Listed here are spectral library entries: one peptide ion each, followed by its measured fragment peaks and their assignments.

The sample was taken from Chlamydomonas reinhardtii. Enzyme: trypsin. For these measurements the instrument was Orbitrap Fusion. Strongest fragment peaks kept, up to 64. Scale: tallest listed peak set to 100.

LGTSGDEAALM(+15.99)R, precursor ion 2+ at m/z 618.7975
[86.097, 100] (imm L/I) | [97.452, 31] | [112.075, 22] | [171.112, 24] (b2) |
[506.270, 23] (y4) | [513.307, 28] (y5-64) | [577.310, 24] (y5) | [642.356, 29] (y6-64) |
[706.349, 37] (y6) | [814.405, 40] (y8-64) | [821.377, 26] (y7) | [878.395, 74] (y8) |
[901.433, 69] (y9-64) | [965.430, 37] (y9)
Estimated probability: 99%

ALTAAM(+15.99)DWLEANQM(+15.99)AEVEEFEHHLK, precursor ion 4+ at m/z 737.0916
[130.065, 16] | [145.097, 10] (internal-TA-28) | [157.134, 100] (a2) | [159.092, 34] (imm W) |
[173.092, 14] (internal-TA) | [185.128, 28] (b2) | [199.180, 21] | [227.175, 17] |
[243.134, 14] (internal-LE) | [263.070, 11] (internal-M(+15.99)D) | [268.165, 14] (b3-18) | [274.118, 11] (internal-DW-28) |
[286.176, 15] (b3) | [296.196, 17] | [297.119, 14] | [302.113, 13] (internal-DW) |
[314.207, 12] | [334.107, 13] (internal-AM(+15.99)D) | [395.265, 15] | [397.256, 19] (y3) |
[415.697, 24] | [424.701, 10] | [429.695, 17] | [449.149, 12] (internal-M(+15.99)DW) |
[486.271, 12] | [506.191, 12] | [520.187, 11] (internal-AM(+15.99)DW) | [531.252, 28] |
[534.314, 31] (y4) | [641.283, 11] | [646.279, 17] | [672.301, 17] (b7-18) |
[674.258, 14] | [684.332, 13] (y11^2) | [684.834, 22] | [690.312, 17] (b7) |
[692.272, 16] | [745.349, 20] | [757.851, 21] (y12^2) | [810.427, 13] (y6) |
[813.372, 17] (y13-17^2) | [821.879, 14] (y13^2) | [858.381, 19] (b8-18) | [876.392, 17] (b8) |
[878.902, 39] (y14^2) | [884.384, 11] | [906.408, 10] | [914.419, 70] (y15^2) |
[915.463, 27] | [938.933, 12] | [939.470, 13] (y7) | [947.443, 17] |
[969.936, 11] (y16-18^2) | [970.432, 41] (y16-17^2) | [978.941, 49] (y16^2) | [1035.483, 35] (y17^2) |
[1062.521, 56] | [1068.509, 16] (y8) | [1069.515, 16] (y8 13C) | [1167.577, 14] (y9) |
[1186.538, 14] | [1248.622, 20] | [1296.616, 15] (y10) | [1367.661, 15] (y11)
Estimated probability: 99%

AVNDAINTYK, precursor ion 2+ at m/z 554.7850
[129.102, 8] (y1-18) | [130.086, 10] (y1-17) | [136.076, 9] (imm Y) | [143.118, 100] (a2) |
[152.057, 17] | [171.113, 29] (b2) | [173.128, 11] | [175.119, 10] |
[201.123, 9] | [223.063, 21] | [230.077, 10] | [241.092, 8] |
[256.128, 8] | [270.145, 16] | [270.217, 8] | [274.947, 8] |
[294.116, 10] | [301.114, 8] (internal-NDA) | [317.914, 8] | [343.689, 9] |
[355.070, 46] | [371.100, 21] | [375.872, 8] | [411.222, 10] (y3) |
[414.197, 8] (internal-NDAI) | [423.159, 9] | [441.165, 9] | [444.392, 8] |
[458.259, 10] | [469.443, 8] | [525.267, 34] (y4) | [536.225, 15] |
[572.189, 9] | [575.494, 8] | [576.620, 8] | [607.263, 32] |
[625.227, 8] | [638.350, 36] (y5) | [648.667, 8] | [656.359, 9] |
[701.128, 8] | [709.388, 28] (y6) | [720.346, 14] | [725.646, 9] |
[753.285, 8] | [774.186, 8] | [786.300, 8] | [793.032, 8] |
[796.820, 8] | [824.414, 13] (y7) | [858.209, 8] | [907.450, 9] |
[910.174, 8] | [921.436, 9] (y8-17) | [924.267, 9] | [927.408, 9] |
[938.458, 84] (y8) | [992.508, 8] | [1008.623, 8] | [1013.425, 9] |
[1017.902, 8] | [1020.170, 9] | [1090.630, 8] | [1092.307, 8]
Estimated probability: 99%

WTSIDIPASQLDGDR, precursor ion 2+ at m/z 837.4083
[130.065, 6] | [159.092, 15] (imm W) | [175.119, 8] (y1) | [220.409, 6] |
[270.124, 7] (b2-18) | [287.377, 6] | [288.134, 10] (b2) | [288.589, 6] |
[316.150, 8] (internal-SID) | [323.653, 6] | [335.853, 6] | [347.167, 17] (y3) |
[348.580, 6] | [357.155, 17] (b3-18) | [402.656, 6] | [421.336, 6] |
[424.652, 6] | [477.884, 7] | [479.732, 9] (y9^2) | [513.509, 6] |
[540.074, 6] | [557.021, 6] | [567.253, 6] | [572.781, 6] |
[575.278, 7] (y5) | [585.266, 9] (b5-18) | [590.801, 6] | [593.564, 6] |
[603.277, 12] (b5) | [636.517, 6] | [668.093, 6] | [681.744, 6] |
[716.362, 9] (b6) | [725.696, 6] | [732.904, 6] | [779.367, 7] |
[802.746, 7] | [828.878, 7] | [919.577, 6] | [926.587, 6] |
[958.459, 100] (y9) | [995.529, 6] | [1022.384, 6] | [1071.542, 11] (y10) |
[1083.486, 6] | [1132.752, 6] | [1164.992, 6] | [1165.228, 7] |
[1186.569, 20] (y11) | [1202.468, 6] | [1240.456, 6] | [1260.559, 7] |
[1260.645, 7] | [1292.979, 6] | [1356.634, 6] | [1363.528, 7] |
[1386.680, 14] (y13) | [1388.819, 6] | [1444.134, 7] | [1499.153, 6] |
[1522.434, 7] | [1560.172, 6] | [1576.634, 8] | [1643.167, 7]
Estimated probability: 99%

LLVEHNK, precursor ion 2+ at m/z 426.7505
[110.071, 5] (imm H) | [150.756, 4] | [150.769, 5] | [150.773, 7] |
[150.777, 6] | [150.787, 11] | [150.791, 6] | [150.795, 5] |
[150.800, 6] | [150.808, 4] | [182.578, 5] | [185.117, 4] |
[185.165, 5] | [192.980, 5] | [199.180, 37] (a2) | [210.991, 9] |
[227.175, 17] (b2) | [229.001, 100] | [230.001, 9] | [237.595, 4] |
[247.012, 4] | [252.109, 5] | [261.155, 10] (y2) | [271.027, 43] |
[272.027, 5] | [278.726, 5] | [289.037, 9] | [292.162, 5] |
[306.104, 5] | [338.950, 4] | [349.074, 26] | [350.073, 4] |
[366.177, 6] (internal-VEH) | [370.208, 9] (y6^2) | [376.320, 4] | [376.386, 4] |
[381.187, 6] (y3-17) | [396.655, 4] | [398.213, 20] (y3) | [419.688, 4] |
[461.678, 4] | [481.202, 5] | [503.258, 4] | [505.819, 4] |
[509.246, 6] (y4-18) | [527.257, 5] (y4) | [543.182, 4] | [613.832, 4] |
[616.984, 6] | [626.326, 40] (y5) | [629.237, 4] | [634.077, 5] |
[676.148, 4] | [691.740, 4] | [722.382, 5] (y6-17) | [725.018, 4] |
[739.409, 10] (y6) | [741.010, 4] | [743.701, 4] | [746.495, 4] |
[763.670, 4] | [801.545, 4] | [815.152, 5] | [823.989, 4]
Estimated probability: 98%